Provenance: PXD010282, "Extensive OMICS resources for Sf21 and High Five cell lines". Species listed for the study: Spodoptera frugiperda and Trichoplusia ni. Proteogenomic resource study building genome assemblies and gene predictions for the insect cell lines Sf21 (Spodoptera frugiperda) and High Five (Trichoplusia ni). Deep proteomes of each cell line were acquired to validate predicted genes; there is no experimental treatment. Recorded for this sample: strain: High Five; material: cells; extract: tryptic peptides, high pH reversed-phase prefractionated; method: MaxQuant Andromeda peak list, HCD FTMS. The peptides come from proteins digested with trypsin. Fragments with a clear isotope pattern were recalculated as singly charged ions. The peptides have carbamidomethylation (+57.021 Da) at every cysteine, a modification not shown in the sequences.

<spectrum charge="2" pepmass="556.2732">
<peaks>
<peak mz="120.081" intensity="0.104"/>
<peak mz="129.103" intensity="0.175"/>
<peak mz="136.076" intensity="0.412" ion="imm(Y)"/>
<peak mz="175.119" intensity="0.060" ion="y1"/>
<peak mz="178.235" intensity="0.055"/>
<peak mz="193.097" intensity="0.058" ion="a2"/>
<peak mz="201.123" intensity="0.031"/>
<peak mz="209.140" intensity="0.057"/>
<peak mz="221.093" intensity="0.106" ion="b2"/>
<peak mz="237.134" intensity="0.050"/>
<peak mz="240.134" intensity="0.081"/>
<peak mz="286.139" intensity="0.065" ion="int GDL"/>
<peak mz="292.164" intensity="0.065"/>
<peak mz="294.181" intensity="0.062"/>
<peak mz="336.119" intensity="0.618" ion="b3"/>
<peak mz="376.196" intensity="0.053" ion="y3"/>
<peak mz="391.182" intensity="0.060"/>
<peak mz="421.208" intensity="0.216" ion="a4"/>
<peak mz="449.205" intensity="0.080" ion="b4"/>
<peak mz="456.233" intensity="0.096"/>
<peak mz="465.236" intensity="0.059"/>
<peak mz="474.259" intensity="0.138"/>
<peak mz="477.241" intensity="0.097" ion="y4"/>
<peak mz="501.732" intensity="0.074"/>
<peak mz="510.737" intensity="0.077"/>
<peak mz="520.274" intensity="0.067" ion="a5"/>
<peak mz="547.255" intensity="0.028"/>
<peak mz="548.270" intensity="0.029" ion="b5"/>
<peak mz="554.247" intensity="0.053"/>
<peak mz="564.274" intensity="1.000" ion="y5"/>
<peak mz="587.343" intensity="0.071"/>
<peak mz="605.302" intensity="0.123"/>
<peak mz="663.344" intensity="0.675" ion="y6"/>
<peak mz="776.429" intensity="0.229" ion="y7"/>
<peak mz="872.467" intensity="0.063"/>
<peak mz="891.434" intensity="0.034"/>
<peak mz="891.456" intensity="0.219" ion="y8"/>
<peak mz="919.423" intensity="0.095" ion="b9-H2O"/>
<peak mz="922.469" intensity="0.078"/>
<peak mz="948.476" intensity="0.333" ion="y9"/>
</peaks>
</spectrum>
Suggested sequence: YGDLVSTSNR
Est. probability: 99%
Calculated monoisotopic mass: 1110.5306 Da
Precursor error: +1.2 ppm
Share of listed intensity explained: 73%
Protein match: Thiamin pyrophosphokinase 1 isoform X1 (LOC113500607, A0A7E5WAN9)
Observed mass: 1110.532 Da